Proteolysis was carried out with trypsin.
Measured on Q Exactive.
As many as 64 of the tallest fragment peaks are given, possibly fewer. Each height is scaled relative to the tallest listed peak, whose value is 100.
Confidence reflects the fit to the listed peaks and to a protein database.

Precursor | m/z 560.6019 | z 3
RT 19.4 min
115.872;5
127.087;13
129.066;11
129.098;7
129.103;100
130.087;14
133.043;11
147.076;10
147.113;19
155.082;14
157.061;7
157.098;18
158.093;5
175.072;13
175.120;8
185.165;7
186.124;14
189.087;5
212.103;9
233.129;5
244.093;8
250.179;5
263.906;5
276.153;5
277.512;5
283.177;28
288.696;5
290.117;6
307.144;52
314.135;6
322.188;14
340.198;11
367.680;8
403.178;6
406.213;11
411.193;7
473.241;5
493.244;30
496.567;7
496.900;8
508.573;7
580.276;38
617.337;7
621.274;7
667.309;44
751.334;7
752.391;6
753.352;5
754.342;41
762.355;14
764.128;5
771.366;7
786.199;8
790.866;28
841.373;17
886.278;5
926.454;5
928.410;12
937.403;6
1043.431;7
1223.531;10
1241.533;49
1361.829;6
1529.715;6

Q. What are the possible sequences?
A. VGPGKPTDSSSSSSVC[Carbamidomethyl]K (confidence 0.99)

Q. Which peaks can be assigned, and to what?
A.
129.103 a2
307.144 y2
1241.533 y12
667.309 y6
754.342 y7
580.276 y5
493.244 y4
283.177 int(PGK)
790.866 y16++
147.113 y1
157.098 b2
841.373 y8
186.124 int(GK)
130.087 y1-NH3
762.355 y15++
155.082 int(GP)
175.072 int(SS)
127.087 int(GP-CO)
928.410 y9
406.213 y3
340.198 int(GPGK)
133.043 imm. C(cam)
1223.531 y12-H2O
147.076 int(SS-CO)
212.103 int(GPG)
508.573 y15+++
1043.431 y10
621.274 y12++
157.061 int(SS-H2O)
314.135 int(PTD)
752.391 b8
290.117 y2-NH3
753.352 y15-H2O++
926.454 b10